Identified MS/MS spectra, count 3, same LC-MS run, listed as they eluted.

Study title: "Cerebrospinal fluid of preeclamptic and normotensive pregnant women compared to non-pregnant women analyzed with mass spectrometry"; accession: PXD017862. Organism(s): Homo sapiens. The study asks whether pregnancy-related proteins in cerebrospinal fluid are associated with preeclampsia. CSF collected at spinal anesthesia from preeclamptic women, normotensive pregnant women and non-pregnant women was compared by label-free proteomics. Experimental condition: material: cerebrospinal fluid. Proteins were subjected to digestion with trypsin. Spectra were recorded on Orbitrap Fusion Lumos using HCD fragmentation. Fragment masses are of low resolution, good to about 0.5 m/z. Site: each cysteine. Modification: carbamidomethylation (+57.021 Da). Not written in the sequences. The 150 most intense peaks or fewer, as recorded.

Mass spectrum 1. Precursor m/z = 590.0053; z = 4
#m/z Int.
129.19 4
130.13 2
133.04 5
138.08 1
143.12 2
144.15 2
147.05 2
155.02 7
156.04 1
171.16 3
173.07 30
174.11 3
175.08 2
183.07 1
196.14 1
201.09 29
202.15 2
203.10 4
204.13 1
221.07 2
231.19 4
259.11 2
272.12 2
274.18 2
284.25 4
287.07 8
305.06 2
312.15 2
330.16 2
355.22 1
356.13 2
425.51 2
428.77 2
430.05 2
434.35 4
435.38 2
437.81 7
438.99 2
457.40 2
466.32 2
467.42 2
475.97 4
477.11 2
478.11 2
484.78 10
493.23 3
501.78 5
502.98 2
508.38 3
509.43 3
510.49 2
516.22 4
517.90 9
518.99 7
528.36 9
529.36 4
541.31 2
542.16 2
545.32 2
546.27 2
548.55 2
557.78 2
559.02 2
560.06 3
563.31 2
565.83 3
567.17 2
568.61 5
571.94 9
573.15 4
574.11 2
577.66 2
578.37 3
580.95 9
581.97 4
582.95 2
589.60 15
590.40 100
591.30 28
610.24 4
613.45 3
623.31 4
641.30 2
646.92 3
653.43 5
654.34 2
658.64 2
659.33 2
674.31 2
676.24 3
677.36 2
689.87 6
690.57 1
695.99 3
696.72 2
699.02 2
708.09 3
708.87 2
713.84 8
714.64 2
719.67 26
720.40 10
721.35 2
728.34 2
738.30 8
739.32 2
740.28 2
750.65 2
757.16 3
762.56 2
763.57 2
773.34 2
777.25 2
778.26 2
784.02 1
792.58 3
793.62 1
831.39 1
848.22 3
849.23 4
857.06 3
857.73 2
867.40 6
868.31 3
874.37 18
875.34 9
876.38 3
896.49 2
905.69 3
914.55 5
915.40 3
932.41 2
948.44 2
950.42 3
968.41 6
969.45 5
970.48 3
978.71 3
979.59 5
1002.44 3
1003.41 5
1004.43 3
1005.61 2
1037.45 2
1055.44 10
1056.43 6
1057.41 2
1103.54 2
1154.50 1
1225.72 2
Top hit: AEAEEN[+0.9840]EKETAVSTEDDSHHK (90%)
Protein: SPARC-like protein 1 (SPARCL1, Q14515); Location: 47-67; Neutral mass: 2355.992 Da
Peaks accounted for: 147.05: y1+ | 173.07: a2+ | 183.07: b2-H2O+ | 201.09: b2+ | 272.12: b3+ | 284.25: y2+ | 434.35: y7++ | 484.78: y8++ | 508.38: y4+ | 516.22: b9++ | 528.36: y9++ | 557.78: b10-H2O++ | 571.94: y15+++ | 610.24: y16+++ | 613.45: y11++ | 623.31: y5+ | 719.67: y19+++ | 728.34: y13++ | 738.30: y6+ | 739.32: y6+ isotope | 792.58: y14++ | 857.06: y15++ | 867.40: y7+ | 868.31: y7+ isotope | 874.37: a8+ | 914.55: y16++ | 950.42: y8-H2O+ | 968.41: y8+ | 969.45: y8+ isotope | 1003.41: a9+ | 1055.44: y9+ | 1056.43: y9+ isotope | 1154.50: y10+

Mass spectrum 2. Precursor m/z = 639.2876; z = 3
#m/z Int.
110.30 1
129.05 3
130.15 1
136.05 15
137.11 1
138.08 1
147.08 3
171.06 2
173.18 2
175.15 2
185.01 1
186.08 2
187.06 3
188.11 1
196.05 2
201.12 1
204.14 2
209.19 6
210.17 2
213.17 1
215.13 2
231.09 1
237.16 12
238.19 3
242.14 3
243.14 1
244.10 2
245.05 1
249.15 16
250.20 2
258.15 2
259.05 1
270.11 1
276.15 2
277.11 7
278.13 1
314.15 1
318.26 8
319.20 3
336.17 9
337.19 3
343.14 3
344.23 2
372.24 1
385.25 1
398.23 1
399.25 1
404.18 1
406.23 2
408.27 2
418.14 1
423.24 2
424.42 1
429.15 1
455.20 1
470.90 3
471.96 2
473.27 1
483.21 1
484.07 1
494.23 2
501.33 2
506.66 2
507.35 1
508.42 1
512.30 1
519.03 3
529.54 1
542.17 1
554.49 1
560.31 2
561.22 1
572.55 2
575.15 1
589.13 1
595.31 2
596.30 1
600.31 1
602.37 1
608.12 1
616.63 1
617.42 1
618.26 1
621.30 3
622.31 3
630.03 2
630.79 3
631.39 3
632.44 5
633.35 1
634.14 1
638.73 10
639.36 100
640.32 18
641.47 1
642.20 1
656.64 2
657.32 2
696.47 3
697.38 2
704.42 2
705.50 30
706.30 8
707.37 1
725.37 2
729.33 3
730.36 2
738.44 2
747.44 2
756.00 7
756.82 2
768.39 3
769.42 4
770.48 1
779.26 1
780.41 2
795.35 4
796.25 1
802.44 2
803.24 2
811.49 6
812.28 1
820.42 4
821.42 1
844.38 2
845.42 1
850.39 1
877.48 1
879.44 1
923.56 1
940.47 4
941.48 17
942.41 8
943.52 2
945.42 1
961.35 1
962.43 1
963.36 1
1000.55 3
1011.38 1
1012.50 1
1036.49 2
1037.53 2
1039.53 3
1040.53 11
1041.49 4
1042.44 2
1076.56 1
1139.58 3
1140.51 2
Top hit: YLETPGDENEHAHFQ[+0.9840]K (99%)
Protein: Amyloid-beta precursor protein (APP, P05067); Location: 378-393; Neutral mass: 1914.841 Da
Peaks accounted for: 129.05: y1-H2O+ | 136.05: imm(Y) | 147.08: y1+ | 249.15: a2+ | 276.15: y2+ | 277.11: b2+ | 423.24: y3+ | 470.90: y12+++ | 507.35: b4+ | 560.31: y4+ | 631.39: y5+ | 696.47: y12-H2O++ | 705.50: y12++ | 756.00: y13++ | 768.39: y6+ | 820.42: y14++ | 1011.38: y8+ | 1012.50: y8+ isotope

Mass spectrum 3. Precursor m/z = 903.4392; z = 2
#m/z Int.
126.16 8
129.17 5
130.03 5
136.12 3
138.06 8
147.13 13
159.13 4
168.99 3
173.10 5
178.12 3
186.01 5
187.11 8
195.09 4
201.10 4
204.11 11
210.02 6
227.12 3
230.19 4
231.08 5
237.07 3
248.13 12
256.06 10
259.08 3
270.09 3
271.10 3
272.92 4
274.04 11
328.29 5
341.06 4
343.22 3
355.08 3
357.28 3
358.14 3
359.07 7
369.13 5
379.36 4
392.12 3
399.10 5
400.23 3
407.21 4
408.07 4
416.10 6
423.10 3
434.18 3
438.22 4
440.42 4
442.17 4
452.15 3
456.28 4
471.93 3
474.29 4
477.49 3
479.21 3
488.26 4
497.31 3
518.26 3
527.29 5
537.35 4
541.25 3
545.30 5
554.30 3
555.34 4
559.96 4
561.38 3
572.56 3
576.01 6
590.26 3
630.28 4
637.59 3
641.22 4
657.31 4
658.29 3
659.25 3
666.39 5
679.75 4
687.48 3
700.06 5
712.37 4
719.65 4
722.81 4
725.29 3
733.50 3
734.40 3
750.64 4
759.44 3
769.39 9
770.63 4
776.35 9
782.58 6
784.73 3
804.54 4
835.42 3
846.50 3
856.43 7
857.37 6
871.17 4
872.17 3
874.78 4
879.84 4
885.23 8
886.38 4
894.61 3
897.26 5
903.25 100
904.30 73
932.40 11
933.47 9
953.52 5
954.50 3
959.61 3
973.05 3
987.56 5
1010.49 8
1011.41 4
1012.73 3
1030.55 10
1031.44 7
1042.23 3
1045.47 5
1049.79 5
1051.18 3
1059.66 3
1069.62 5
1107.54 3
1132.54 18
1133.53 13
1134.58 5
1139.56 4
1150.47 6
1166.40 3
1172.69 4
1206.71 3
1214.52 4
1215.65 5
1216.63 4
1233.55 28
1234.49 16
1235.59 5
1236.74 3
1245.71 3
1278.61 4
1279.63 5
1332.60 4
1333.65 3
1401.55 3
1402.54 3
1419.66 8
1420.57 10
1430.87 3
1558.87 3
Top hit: GQ[+0.9840]SISVTSIRPCAAETQ (95%)
Protein: Complement component C7 (C7, P10643); Location: 827-843; Neutral mass: 1804.864 Da
Peaks accounted for: 147.13: y1+ | 159.13: a2+ | 168.99: b2-H2O+ | 187.11: b2+ | 231.08: y2-NH3+ | 248.13: y2+ | 256.06: b3-H2O+ | 274.04: b3+ | 369.13: b4-H2O+ | 456.28: b5-H2O+ | 474.29: b5+ | 545.30: a6+ | 657.31: b7-NH3+ | 776.35: y7+ | 856.43: b9-H2O+ | 894.61: p-H2O++ | 932.40: y8+ | 1030.55: b10+ | 1031.44: b10+ isotope | 1045.47: y9+ | 1132.54: y10+ | 1133.53: y10+ isotope | 1233.55: y11+ | 1234.49: y11+ isotope | 1332.60: y12+ | 1333.65: y12+ isotope | 1419.66: y13+